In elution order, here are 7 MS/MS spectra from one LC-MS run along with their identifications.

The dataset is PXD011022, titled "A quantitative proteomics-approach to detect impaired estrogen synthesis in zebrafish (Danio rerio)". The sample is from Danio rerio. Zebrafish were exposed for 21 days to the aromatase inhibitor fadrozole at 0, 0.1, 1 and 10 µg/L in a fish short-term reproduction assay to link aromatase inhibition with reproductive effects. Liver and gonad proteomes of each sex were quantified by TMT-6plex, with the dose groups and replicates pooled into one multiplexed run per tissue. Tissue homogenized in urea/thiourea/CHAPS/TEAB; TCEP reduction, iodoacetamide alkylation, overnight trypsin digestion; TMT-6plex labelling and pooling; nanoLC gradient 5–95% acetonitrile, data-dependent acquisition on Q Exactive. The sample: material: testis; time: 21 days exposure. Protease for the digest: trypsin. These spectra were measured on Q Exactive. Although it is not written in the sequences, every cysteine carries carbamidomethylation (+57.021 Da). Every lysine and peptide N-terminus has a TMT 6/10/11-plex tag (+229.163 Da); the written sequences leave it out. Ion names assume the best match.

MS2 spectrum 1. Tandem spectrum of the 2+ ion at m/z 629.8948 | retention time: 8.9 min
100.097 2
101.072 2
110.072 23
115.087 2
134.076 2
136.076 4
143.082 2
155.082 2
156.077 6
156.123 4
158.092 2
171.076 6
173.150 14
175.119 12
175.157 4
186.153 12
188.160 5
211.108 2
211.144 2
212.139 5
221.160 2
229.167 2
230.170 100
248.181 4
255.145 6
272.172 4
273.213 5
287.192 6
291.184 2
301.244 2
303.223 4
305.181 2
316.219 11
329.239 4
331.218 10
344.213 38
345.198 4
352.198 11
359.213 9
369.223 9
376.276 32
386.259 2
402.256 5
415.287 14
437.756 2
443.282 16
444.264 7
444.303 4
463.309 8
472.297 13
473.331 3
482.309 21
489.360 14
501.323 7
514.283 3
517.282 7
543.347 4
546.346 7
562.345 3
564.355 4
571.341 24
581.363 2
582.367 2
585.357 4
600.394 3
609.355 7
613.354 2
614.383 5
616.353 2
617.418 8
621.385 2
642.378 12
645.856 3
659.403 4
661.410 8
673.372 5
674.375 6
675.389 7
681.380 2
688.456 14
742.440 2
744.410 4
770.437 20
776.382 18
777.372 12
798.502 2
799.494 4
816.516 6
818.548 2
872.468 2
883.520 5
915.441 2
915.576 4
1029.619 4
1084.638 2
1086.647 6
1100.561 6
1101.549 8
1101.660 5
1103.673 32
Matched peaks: y1 +K = 376.28 | y2 +L = 489.36 | y3 +Q = 617.42 | y4 +A = 688.46 | y5 +Q = 816.52 | y6 +V = 915.58 | b1 +N = 344.21 | b2 +V = 443.28 | b3 +Q = 571.34 | b4 +A = 642.38 | b5 +Q = 770.44 | b6 +L = 883.52 | y3-NH3 = 600.39 | y5-NH3 = 799.49 | a1 = 316.22 | a2 = 415.29 | a3 = 543.35 | a4 = 614.38 | a5 = 742.44 | precursor-NH3^2 = 621.39 | imm Q = 101.07 | cleaved tag = 230.17
Candidate peptides:
1) NVQAQLK - 0.99
Measured neutral mass: 1257.775 Da | Order not fixed by the main ion series: none
Probably co-isolated: TAVCDIPPR, charge 2, m/z 629.34; its peaks: y1 = 175.12 | y2 = 272.17 | y3 = 369.22 | b2 = 402.26 | y4 = 482.31 | b3 = 501.32 | b5 = 776.38

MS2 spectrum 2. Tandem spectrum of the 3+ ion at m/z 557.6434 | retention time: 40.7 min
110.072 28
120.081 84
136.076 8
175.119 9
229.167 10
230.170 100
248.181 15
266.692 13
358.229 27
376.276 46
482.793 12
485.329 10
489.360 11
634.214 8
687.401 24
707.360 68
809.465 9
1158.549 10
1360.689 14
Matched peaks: y1 +K = 376.28 | y2^2 +R = 266.69 | y6^2 = 482.79 | b1 +Q = 358.23 | b4 +FSD = 707.36 | y4-NH3 = 687.40 | imm F = 120.08 | cleaved tag = 230.17
Candidate peptides:
1) QFSDFLGDRK - 0.90
Measured neutral mass: 1669.908 Da | Order not fixed by the main ion series: F2-D4, F5-D8

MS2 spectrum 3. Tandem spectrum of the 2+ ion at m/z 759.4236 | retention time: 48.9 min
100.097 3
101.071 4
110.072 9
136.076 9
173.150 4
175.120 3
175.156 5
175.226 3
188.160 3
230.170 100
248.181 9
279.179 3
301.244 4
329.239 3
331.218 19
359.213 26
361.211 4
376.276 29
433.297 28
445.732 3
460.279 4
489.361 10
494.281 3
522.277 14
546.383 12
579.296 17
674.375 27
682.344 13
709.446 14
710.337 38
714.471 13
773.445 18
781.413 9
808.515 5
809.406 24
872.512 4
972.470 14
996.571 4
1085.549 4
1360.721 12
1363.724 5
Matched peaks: y1 +K = 376.28 | y2 +G = 433.30 | y3 +L = 546.38 | y4 +Y = 709.45 | y5 +V = 808.52 | y7 +GM = 996.57 | b1 +E = 359.21 | b2 +Y = 522.28 | b3 +G = 579.30 | b4 +M = 710.34 | b5 +V = 809.41 | b6 +Y = 972.47 | b7 +L = 1085.55 | a1 = 331.22 | a2 = 494.28 | a4 = 682.34 | a5 = 781.41 | imm Y = 136.08 | cleaved tag = 230.17
Candidate peptides:
1) EYGMVYLGK - 0.99
Measured neutral mass: 1516.833 Da | Order not fixed by the main ion series: none

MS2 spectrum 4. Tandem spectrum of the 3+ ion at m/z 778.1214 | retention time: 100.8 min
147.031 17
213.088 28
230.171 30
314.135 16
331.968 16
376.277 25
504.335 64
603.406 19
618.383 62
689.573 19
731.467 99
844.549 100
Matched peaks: y1 +K = 376.28 | y2 +Q = 504.34 | y3 +V = 603.41 | b3 +FIQ = 618.38 | b4 +L = 731.47 | b5 +L = 844.55 | int(PD) = 213.09 | int(PDT) = 314.14 | cleaved tag = 230.17
Candidate peptides:
1) FIQLLPDTSADSVLVQK - 0.90
Measured neutral mass: 2331.342 Da | Order not fixed by the main ion series: F1-Q3, P6-L14

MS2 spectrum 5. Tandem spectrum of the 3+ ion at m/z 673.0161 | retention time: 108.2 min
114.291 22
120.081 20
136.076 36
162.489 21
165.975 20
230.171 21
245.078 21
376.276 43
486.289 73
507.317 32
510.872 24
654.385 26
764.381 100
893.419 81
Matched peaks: y1 +K = 376.28 | y2 +M = 507.32 | y3 +F = 654.39 | b3 +GQA = 486.29 | b5 +YD = 764.38 | b6 +E = 893.42 | int(DE) = 245.08 | imm F = 120.08 | imm Y = 136.08 | cleaved tag = 230.17
Candidate peptides:
1) GQAYDELLDEFMK - 0.99
Measured neutral mass: 2016.026 Da | Order not fixed by the main ion series: G1-A3, Y4-D5, L7-E10

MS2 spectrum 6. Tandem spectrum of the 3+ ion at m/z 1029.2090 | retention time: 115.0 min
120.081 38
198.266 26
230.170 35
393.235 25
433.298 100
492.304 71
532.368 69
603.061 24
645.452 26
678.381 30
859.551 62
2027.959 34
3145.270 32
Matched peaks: y2 +GK = 433.30 | y3 +V = 532.37 | y4 +I = 645.45 | y6 +DV = 859.55 | b1 +Y = 393.24 | b2 +V = 492.30 | b3 +W = 678.38 | imm F = 120.08 | cleaved tag = 230.17
Candidate peptides:
1) YVWASSEGGTFSGITPDEIDVIVGK - 0.90
Measured neutral mass: 3084.605 Da | Order not fixed by the main ion series: A4-I19, D20-V21, G24-K25

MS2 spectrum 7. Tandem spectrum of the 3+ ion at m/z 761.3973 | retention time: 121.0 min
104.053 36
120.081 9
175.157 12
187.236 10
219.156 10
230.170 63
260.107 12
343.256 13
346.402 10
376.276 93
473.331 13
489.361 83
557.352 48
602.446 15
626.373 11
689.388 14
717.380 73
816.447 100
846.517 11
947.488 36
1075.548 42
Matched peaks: y1 +K = 376.28 | y2 +L = 489.36 | y3 +I = 602.45 | y5 +ED = 846.52 | b1 +I = 343.26 | b3 +VD = 557.35 | b4 +C = 717.38 | b5 +V = 816.45 | b6 +M = 947.49 | b7 +Q = 1075.55 | a4 = 689.39 | int(CV) = 260.11 | imm M = 104.05 | cleaved tag = 230.17
Candidate peptides:
1) IVDCVMQMTEEDILK - 0.99
Measured neutral mass: 2281.170 Da | Order not fixed by the main ion series: V2-D3, M8-E10, E11-D12